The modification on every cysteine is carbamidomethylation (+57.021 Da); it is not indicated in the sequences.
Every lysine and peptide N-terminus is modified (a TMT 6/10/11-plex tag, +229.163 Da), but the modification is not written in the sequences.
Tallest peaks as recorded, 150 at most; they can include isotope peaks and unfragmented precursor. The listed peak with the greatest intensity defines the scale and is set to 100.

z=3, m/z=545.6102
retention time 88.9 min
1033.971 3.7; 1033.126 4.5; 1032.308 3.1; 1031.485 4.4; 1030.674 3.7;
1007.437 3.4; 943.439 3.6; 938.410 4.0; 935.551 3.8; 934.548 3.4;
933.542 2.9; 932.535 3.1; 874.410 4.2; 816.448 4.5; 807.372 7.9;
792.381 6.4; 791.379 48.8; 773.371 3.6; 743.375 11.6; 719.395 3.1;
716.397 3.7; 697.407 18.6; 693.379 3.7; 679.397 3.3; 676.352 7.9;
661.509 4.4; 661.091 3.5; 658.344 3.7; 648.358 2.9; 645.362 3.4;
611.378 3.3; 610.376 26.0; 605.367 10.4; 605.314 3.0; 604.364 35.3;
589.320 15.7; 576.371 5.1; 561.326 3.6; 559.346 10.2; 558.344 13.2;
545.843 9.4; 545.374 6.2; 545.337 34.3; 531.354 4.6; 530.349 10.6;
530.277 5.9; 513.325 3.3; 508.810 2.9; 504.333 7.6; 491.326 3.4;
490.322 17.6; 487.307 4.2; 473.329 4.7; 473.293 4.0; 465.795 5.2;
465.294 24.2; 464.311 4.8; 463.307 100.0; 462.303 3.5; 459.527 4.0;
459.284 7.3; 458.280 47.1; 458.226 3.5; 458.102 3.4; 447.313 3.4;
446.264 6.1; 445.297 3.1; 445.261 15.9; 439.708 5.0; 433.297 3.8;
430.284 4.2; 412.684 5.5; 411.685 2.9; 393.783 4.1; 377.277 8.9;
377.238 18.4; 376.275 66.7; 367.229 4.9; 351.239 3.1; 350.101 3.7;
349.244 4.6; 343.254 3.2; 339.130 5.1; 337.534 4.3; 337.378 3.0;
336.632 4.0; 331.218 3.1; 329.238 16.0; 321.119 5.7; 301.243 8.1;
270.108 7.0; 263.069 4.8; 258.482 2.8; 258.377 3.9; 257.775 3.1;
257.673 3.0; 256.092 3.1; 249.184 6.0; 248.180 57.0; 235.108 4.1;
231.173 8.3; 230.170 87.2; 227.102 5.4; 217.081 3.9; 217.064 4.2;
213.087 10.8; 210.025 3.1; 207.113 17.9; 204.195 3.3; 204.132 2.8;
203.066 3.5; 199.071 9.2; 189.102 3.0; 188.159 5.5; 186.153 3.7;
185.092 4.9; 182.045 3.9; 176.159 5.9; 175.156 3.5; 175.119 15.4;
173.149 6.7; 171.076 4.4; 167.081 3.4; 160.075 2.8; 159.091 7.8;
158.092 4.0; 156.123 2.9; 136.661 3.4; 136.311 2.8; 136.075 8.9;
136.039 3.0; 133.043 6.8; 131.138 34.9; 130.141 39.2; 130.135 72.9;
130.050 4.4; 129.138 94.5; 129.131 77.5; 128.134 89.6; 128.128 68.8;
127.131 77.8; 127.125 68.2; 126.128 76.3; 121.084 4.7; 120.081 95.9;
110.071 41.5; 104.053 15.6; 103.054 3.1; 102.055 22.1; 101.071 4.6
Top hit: VEMSDM(ox)SFSK (almost certain)
PTMs: oxidation on M6 | Chemical formula: C64[13C]8H117N13[15N]2O23S2 | Calculated monoisotopic mass: 1633.8097 Da | Backbone bonds with an ion: 9 of 9 | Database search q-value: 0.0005 | Protein match: Beta-2-microglobulin (B2m, P01887) | Neutral mass: 1633.809 Da
Annotation: immonium E 102.055 | immonium M 104.053 | immonium F 120.081 | immonium F isotope 121.084 | reporter ion 126.128 | reporter ion 127.125 | reporter ion 127.131 | reporter ion 128.128 | reporter ion 128.134 | reporter ion 129.131 | reporter ion 129.138 | reporter ion 130.135 | reporter ion 130.141 | reporter ion 131.138 | internal SD 203.066 | internal SF-CO 207.113 | tag ion 230.170 | tag ion isotope 231.173 | internal SF 235.108 | internal DM(ox) 263.069 | a1 301.243 | b1 329.238 | internal SDM(ox) 350.101 | y1 376.275 | y1 isotope 377.277 | a2 430.284 | y2-H2O 445.297 | b2 458.280 | b2 isotope 459.284 | y2 463.307 | y2 isotope 464.311 | a3 561.326 | b3 589.320 | y3 610.376 | y3 isotope 611.378 | a4 648.358 | b4-H2O 658.344 | b4 676.352 | y4-H2O 679.397 | y4 697.407 | b5-H2O 773.371 | b5 791.379 | b5 isotope 792.381 | b6-CH4SO 874.410 | b6 938.410 | b7-H2O 1007.437

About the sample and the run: organism=Mus musculus. Recorded for this sample: material: primary lung fibroblasts; tmt channels: control, hypoosmotic, hyperosmotic, low temperature, high temperature (duplicates) mixed in one run. Digested with trypsin. Mass spectrometer Q Exactive, fragmentation HCD.